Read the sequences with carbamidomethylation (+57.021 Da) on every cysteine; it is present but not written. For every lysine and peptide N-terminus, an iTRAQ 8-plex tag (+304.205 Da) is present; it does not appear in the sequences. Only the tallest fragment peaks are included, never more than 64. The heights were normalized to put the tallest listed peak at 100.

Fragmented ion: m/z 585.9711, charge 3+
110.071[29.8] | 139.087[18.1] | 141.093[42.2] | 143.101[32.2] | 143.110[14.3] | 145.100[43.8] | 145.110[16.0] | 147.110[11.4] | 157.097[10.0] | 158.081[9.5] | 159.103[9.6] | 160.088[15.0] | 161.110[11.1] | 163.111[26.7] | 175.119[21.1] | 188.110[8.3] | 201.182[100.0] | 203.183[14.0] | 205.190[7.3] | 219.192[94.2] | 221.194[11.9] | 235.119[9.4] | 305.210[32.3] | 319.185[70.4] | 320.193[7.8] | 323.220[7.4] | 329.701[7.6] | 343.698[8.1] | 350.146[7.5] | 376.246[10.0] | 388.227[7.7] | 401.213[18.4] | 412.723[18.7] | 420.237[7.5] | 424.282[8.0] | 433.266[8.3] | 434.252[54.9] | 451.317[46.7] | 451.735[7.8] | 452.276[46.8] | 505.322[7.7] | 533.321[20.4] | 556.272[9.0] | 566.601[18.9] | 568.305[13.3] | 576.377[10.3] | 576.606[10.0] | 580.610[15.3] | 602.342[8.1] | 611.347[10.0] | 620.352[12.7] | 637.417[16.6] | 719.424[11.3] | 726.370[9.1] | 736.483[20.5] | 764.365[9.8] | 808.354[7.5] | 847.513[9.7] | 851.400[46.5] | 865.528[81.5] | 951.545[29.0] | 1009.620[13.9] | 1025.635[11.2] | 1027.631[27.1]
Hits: {"FPHDTQDCK": "90%"}
Modified residues: only the fixed ones
Formula: C62[13C]14H118N20[15N]2O23S
Calculated monoisotopic mass: 1754.8871 Da
Bond coverage: 7 of 8
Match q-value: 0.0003
Species: Penaeus vannamei
Annotation: Imm-H (110.071) | whole tag (305.210) | b_3++ (343.698) | b_4++ (401.213) | a_1 (424.282) | y_1 (451.317) | b_5++ (451.735) | b_1 (452.276) | y_2 (611.347) | y_3 (726.370)

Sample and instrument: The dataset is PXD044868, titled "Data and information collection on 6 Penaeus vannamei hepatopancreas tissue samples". The sample analysed here came from Penaeus vannamei. Sample details: material: hepatopancreas; treatment: white spot syndrome virus infection; time: 12 h post infection. Digestion: trypsin. Tandem mass spectra were obtained on Q Exactive HF.